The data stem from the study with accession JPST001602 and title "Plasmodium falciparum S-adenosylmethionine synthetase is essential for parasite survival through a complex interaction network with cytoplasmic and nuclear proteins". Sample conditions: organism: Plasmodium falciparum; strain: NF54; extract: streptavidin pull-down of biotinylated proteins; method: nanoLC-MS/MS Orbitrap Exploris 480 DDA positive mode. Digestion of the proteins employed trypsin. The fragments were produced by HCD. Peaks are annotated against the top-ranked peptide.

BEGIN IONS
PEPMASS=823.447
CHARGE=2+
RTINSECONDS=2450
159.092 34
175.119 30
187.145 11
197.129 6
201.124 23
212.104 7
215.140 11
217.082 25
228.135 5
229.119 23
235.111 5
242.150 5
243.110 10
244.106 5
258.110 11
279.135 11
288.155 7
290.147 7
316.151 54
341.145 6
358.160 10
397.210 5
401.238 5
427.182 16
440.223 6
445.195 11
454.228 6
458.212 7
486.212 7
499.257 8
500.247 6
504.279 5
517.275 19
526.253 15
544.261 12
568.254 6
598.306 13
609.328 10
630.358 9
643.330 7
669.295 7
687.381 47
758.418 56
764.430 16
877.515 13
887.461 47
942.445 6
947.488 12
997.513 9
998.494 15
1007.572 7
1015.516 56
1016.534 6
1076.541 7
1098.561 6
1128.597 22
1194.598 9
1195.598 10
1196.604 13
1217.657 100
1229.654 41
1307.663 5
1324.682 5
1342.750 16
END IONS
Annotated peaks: y1 at 175.119, y4 at 504.279, y6 at 764.430, y7 at 877.515, y10 at 1217.657, y10²⁺ at 609.328, b2 at 217.082, b3 at 316.151, a3 at 288.155, int(PNE) at 341.145, int(LPNE) at 454.228
Proposed peptide: TDVLPNELFLEVTR
Confidence: 99%
PTMs: none
Bonds covered: 7 of 13
Residues whose order the peaks leave open: T1-D2, P5-E7, F9-L10, E11-T13
Likely also present: VEESVVNQGWITLQEAGINLDR [z=3] - b2 at 229.119, y2 at 290.147, b3 at 358.160, b4 at 445.195, y4 at 517.275, b5 at 544.261, y5 at 630.358, b6 at 643.330, y6 at 687.381, y7 at 758.418, y8 at 887.461, y9 at 1015.516, y10 at 1128.597, y11 at 1229.654